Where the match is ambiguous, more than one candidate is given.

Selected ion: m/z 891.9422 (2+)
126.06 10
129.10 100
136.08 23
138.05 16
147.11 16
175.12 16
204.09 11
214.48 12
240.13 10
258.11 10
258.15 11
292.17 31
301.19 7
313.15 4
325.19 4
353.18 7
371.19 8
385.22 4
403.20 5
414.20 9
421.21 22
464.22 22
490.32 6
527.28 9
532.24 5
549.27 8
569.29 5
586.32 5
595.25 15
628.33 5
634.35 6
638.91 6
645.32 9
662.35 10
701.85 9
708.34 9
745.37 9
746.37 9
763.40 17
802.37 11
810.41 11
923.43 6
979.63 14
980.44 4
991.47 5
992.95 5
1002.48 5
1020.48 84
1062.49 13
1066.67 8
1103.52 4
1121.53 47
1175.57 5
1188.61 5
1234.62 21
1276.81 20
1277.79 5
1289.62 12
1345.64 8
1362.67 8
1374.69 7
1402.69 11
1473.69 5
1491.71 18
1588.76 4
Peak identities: 147.11 = y1+, 464.22 = y4+, 595.25 = y5+, 708.34 = y6+, 923.43 = y8+, 1020.48 = y9+, 1121.53 = y10+, 1234.62 = y11+, 1362.67 = y12+, 1491.71 = y13+, 746.37 = y13++, 810.41 = y14++, 292.17 = b2+, 421.21 = b3+, 549.27 = b4+, 662.35 = b5+, 763.40 = b6+, 129.10 = y1-H2O+, 258.15 = y2-H2O+, 1103.52 = y10-H2O+, 1345.64 = y12-NH3+, 1473.69 = y13-H2O+, 403.20 = b3-H2O+, 532.24 = b4-NH3+, 645.32 = b5-NH3+, 745.37 = b13-H2O++, 258.11 = int EQ, 313.15 = int PSQ, 353.18 = int EQL-H2O, 371.19 = int EQL, 414.20 = int TPSQ, 136.08 = imm Y
Possible sequences: {"YKEQLTPSQLMGMEK": "almost certain"}
PTMs: none
Molecular formula: C77H127N19O25S2
Monoisotopic mass: 1781.8692 Da
Precursor mass error: +0.4 ppm
Explained intensity: 67%
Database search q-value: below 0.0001
Source protein: Transcription factor A, mitochondrial (Tfam, P40630)
Taxon: Mus musculus
Measured neutral mass: 1781.870 Da
Order not shown by the fragments: S8-Q9, G12-E14

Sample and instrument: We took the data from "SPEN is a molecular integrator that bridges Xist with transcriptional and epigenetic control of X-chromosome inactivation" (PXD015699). The biological source of the sample is Mus musculus. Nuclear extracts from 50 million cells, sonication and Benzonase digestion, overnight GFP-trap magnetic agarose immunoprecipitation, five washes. The sample: material: nuclear extract; extract: GFP-trap immunoprecipitate. Cleaved with trypsin. The instrument was Q Exactive HF-X, and the fragmentation method was HCD.